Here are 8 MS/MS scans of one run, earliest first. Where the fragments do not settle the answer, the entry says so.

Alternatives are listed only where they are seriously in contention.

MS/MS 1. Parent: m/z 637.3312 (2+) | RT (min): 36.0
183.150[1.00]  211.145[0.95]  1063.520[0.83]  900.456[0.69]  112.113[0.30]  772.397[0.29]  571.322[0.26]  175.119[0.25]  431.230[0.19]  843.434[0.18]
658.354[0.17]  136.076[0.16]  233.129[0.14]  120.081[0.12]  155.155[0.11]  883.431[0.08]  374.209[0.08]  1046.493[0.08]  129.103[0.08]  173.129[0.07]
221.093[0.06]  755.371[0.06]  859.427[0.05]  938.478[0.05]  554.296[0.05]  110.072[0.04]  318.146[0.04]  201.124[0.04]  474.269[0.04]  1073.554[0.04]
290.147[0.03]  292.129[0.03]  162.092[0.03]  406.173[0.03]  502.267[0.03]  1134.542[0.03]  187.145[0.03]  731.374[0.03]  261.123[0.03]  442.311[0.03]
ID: [Delta:H(2)C(2)]-LAYGANSPALDR
Confidence: fairly confident
Protein: Aspartate aminotransferase (FUG_LOCUS296850, A0A4U9FAG3)
Organism: Gibberella zeae
What each peak is:
ion	m/z
y1	175.119
y2	290.147
y4	474.269
y5	571.322
y6	658.354
y7	772.397
y8	843.434
y9	900.456
y10	1063.520
b2	211.145
b3	374.209
b4	431.230
b5	502.267
y5-NH3	554.296
y7-NH3	755.371
y9-NH3	883.431
y10-NH3	1046.493
a1	112.113
a2	183.150
internal-YG	221.093
internal-AYG	292.129
internal-YGAN	406.173
imm. Y	136.076

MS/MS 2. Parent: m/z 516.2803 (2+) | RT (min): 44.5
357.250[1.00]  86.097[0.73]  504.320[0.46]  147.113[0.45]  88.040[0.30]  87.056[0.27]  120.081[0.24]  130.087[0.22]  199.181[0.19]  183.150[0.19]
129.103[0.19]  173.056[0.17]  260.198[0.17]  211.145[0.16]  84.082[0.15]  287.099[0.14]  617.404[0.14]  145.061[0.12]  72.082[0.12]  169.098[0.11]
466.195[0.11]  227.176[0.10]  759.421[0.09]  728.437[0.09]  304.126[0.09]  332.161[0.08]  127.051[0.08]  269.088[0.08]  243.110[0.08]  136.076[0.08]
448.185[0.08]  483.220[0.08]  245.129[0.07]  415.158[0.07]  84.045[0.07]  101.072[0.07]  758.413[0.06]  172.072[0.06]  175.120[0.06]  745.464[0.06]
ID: N[Deamidated]GNQLFPLK
Confidence: fairly confident
Chemical formula: C47H74N12O14
Protein: NADP-dependent oxidoreductase domain-containing protein (FUG_LOCUS416613, A0A4U9FBU3)
Organism: Gibberella zeae
What each peak is:
ion	m/z
y1	147.113
y2	260.198
y3	357.250
y4	504.320
y5	617.404
y6	745.464
b2	173.056
b3	287.099
b4	415.158
y1-H2O	129.103
y1-NH3	130.087
y6-NH3	728.437
b3-H2O	269.088
a1	88.040
a2	145.061
internal-GN	172.072
internal-PL-CO	183.150
internal-PL	211.145
internal-NQ	243.110
internal-FP	245.129
imm. Q-NH3	84.045
imm. K-NH3	84.082
imm. L/I	86.097
imm. N	87.056
imm. Q	101.072
imm. F	120.081

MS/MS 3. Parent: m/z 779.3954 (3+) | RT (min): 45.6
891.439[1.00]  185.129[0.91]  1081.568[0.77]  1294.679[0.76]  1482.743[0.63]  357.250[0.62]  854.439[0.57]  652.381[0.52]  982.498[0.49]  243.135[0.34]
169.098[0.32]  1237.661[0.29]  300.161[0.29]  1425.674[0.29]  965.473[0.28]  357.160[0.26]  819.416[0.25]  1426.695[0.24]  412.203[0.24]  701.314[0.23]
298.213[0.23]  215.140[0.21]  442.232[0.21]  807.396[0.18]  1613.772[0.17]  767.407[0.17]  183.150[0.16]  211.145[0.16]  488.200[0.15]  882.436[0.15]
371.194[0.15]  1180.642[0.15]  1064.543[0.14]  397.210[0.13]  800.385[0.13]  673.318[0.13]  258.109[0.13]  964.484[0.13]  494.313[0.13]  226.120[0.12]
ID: ALLEGAPAMGMGGVVQSN[Deamidated]GTHPIK
Confidence: confident
Chemical formula: C100H166N28O32S2
What each peak is:
ion	m/z
y3	357.250
y4	494.313
y6	652.381
y7	767.407
y9	982.498
y10	1081.568
y11	1180.642
y12	1237.661
y13	1294.679
y16	1613.772
y16(2+)	807.396
y18(2+)	891.439
b2	185.129
b3	298.213
b9	854.439
b16	1482.743
y9-H2O	964.484
y9-NH3	965.473
y10-NH3	1064.543
y18-H2O(2+)	882.436
internal-AP	169.098
internal-PI-CO	183.150
internal-PI	211.145
internal-LE-CO	215.140
internal-GAP	226.120
internal-LE	243.135
internal-EGA	258.109
internal-PAMG	357.160
internal-LEGA	371.194
internal-PAMGM	488.200

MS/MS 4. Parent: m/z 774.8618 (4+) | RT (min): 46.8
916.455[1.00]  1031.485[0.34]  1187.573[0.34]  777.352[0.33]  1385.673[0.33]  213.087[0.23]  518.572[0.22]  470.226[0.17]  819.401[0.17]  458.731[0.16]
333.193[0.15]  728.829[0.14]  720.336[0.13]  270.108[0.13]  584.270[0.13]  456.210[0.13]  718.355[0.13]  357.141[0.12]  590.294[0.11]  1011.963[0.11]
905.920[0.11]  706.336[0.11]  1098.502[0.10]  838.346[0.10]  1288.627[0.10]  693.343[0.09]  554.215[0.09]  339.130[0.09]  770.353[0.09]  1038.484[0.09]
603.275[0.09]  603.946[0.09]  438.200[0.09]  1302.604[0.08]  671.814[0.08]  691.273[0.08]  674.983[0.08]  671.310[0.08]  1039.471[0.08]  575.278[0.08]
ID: SAPN[Deamidated]GSVFLFHAC[Carbamidomethyl]AHNPTGVDPTQEQWK
Confidence: leaning
What each peak is:
ion	m/z
y2	333.193
y4	590.294
y5	718.355
y6	819.401
y7	916.455
y7(2+)	458.731
y8	1031.485
y10	1187.573
y11	1288.627
y12	1385.673
y12(2+)	693.343
y18(2+)	1038.484
internal-PN[Deamidated]	213.087
internal-PN[Deamidated]G	270.108
internal-PN[Deamidated]GS	357.141
internal-PTQE	456.210
internal-PTGVD	470.226
internal-PTQEQ	584.270
internal-PN[Deamidated]GSVF	603.275
internal-PTQEQW	770.353

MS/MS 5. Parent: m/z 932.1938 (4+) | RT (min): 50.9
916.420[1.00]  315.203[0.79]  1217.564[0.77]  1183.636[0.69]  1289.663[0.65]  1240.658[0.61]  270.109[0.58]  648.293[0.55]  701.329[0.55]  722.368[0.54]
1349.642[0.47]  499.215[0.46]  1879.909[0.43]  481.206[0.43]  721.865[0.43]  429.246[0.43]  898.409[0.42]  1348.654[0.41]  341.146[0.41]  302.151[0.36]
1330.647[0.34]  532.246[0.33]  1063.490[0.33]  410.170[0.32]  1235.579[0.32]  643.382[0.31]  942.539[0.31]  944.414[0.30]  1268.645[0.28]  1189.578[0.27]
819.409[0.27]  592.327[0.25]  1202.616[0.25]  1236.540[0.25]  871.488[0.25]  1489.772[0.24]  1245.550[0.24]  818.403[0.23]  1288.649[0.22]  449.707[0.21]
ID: unknown

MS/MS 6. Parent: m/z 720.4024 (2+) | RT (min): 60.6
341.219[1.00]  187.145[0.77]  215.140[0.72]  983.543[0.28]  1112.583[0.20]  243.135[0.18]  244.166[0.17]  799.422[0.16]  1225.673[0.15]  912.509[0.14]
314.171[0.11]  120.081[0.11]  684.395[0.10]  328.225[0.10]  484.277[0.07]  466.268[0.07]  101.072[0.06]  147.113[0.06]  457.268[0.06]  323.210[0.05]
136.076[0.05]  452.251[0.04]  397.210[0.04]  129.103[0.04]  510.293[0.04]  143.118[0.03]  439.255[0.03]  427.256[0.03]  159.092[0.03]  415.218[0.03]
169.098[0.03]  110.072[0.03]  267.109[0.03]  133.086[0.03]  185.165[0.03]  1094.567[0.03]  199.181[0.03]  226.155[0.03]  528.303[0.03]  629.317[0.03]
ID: TLLEAIDSIE[Methyl]PPK
Confidence: fairly confident
Chemical formula: C65H110N14O22
What each peak is:
ion	m/z
y1	147.113
y2	244.166
y3	341.219
y4	484.277
y6	684.395
y7	799.422
y8	912.509
y9	983.543
y10	1112.583
y11	1225.673
b2	215.140
b3	328.225
b4	457.268
b5	528.303
y1-H2O	129.103
y2-H2O	226.155
y3-H2O	323.210
y4-H2O	466.268
y10-H2O	1094.567
b4-H2O	439.255
b5-H2O	510.293
a2	187.145
internal-LE	243.135
internal-LEA	314.171
internal-LLEA	427.256

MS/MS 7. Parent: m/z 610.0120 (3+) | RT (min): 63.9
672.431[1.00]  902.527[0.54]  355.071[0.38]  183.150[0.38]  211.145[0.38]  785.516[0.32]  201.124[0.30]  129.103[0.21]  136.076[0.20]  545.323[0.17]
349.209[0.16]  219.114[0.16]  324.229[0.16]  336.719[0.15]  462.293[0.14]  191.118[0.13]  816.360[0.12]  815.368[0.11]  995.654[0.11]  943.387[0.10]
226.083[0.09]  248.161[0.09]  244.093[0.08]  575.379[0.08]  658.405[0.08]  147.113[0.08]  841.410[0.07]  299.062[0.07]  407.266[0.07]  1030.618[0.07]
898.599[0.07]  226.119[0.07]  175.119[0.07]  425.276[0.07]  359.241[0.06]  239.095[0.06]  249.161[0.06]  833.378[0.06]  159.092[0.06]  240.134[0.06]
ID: FALNNN[Deamidated]GTPILPLLTTK
Confidence: leaning
Lower-ranked matches: FALN[Deamidated]NNGTPILPLLTTK (doubtful); FALNN[Deamidated]NGTPILPLLTTK (doubtful)
Protein: Thymidylate synthase (FUG_LOCUS257824, A0A4E9DYF5)
Organism: Gibberella zeae
What each peak is (best match):
ion	m/z
y1	147.113
y2	248.161
y3	349.209
y4	462.293
y5	575.379
y6	672.431
y6(2+)	336.719
y7	785.516
y8	898.599
y9	995.654
b2	219.114
b8	833.378
y1-H2O	129.103
b8-H2O	815.368
b8-NH3	816.360
a2	191.118
internal-PI-CO	183.150
internal-PI	211.145
internal-PIL	324.229
internal-TPIL	425.276

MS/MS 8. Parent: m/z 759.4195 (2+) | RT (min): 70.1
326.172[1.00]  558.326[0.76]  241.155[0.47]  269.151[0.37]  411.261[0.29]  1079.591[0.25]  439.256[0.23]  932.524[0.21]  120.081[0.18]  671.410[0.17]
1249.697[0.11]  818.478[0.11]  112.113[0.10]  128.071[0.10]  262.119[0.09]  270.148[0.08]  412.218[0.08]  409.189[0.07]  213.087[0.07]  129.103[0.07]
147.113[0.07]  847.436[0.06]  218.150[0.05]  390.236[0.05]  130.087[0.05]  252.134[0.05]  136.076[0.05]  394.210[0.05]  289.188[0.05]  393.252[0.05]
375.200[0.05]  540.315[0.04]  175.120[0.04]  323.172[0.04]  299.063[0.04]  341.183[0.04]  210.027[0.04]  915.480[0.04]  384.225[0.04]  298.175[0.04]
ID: [Delta:H(2)C(2)]-LEGLFNFLPATAAK
Confidence: fairly confident
What each peak is:
ion	m/z
y1	147.113
y2	218.150
y3	289.188
y4	390.236
y6	558.326
y7	671.410
y8	818.478
y9	932.524
y10	1079.591
y12	1249.697
b2	269.151
b3	326.172
b4	439.256
b7	847.436
y1-H2O	129.103
y1-NH3	130.087
y6-H2O	540.315
a1	112.113
a2	241.155
a3	298.175
a4	411.261
internal-FN	262.119
internal-PATA	341.183
internal-FNF	409.189
internal-PATAA	412.218
imm. F	120.081

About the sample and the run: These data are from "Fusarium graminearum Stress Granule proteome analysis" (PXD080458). Organism: Fusarium graminearum. Conditions of this sample: extract: stress granule-enriched fraction. Enzymatic digestion was performed using trypsin. Recorded on Q Exactive.